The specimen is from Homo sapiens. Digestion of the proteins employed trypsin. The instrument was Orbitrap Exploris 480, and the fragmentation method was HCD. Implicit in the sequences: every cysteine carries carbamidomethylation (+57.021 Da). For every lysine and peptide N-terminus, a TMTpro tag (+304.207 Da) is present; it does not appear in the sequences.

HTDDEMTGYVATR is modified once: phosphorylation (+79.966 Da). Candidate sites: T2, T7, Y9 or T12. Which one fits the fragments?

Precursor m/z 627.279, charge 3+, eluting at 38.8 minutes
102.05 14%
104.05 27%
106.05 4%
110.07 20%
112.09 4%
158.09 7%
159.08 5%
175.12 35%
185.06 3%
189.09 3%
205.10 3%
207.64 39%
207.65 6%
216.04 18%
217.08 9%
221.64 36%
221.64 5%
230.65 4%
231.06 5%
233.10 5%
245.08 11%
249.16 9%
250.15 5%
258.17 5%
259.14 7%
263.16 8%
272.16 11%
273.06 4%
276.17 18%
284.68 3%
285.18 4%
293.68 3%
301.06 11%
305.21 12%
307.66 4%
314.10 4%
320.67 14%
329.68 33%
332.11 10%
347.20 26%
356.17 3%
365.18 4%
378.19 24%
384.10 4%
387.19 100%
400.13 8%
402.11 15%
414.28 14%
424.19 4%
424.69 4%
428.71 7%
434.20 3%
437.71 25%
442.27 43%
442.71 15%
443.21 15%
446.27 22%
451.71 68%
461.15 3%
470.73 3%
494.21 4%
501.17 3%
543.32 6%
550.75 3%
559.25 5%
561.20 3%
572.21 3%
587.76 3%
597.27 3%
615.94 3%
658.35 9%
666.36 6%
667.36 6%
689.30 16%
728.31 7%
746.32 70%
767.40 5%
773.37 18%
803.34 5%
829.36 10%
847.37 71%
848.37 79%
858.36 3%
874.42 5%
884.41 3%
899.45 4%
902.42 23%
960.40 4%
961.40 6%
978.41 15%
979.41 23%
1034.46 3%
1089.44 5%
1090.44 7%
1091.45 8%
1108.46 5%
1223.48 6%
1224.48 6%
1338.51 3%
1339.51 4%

Localization to Y9 is in line with y(5) at 689.30 and y(6) at 746.32; localization to T7 is not. For y(2) at 276.17, y(3) at 347.20 and y(4) at 446.27, Y9 gives a match and placement on T12 gives none. Checked against b(4) 2+ at 387.19, y(6) at 746.32 and y(7) at 847.37: Y9 fits, no fit for T2. HTDDEMTGY(ph)VATR, modified at Y9.

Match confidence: high, 99%
Ions assigned:
102.05: immonium E
104.05: immonium M
110.07: immonium H
112.09: immonium R-NH3
158.09: y(1)-NH3
159.08: int TG
175.12: y(1)
189.09: int TD-CO
205.10: int MT-CO
216.04: immonium Y(ph)
217.08: int TD
221.64: b(1) 2+
231.06: int DD
233.10: int MT
245.08: int DE
259.14: y(2)-NH3
263.16: b(2)-H2O 2+
272.16: b(2) 2+
273.06: int GY(ph)-CO
276.17: y(2)
301.06: int GY(ph)
305.21: intact tag
314.10: int TDD-H2O
320.67: b(3)-H2O 2+
329.68: b(3) 2+
332.11: int TDD
347.20: y(3)
378.19: b(4)-H2O 2+
384.10: int TGY(ph)-H2O
387.19: b(4) 2+
400.13: int GY(ph)V
402.11: int TGY(ph)
414.28: a(1)
424.19: y(7) 2+
442.27: b(1)
442.71: b(5)-H2O 2+
443.21: b(5)-H2O 2+ 13C
446.27: y(4)
451.71: b(5) 2+
461.15: int TDDE
501.17: int TGY(ph)V
543.32: b(2)
658.35: b(3)
689.30: y(5)
728.31: y(6)-H2O
746.32: y(6)
773.37: b(4)
829.36: y(7)-H2O
847.37: y(7)
874.42: a(5)
884.41: b(5)-H2O
902.42: b(5)
960.40: y(8)-H2O
978.41: y(8)
1089.44: y(9)-H2O
1090.44: y(9)-H2O 13C
1091.45: y(9)-H2O 13C2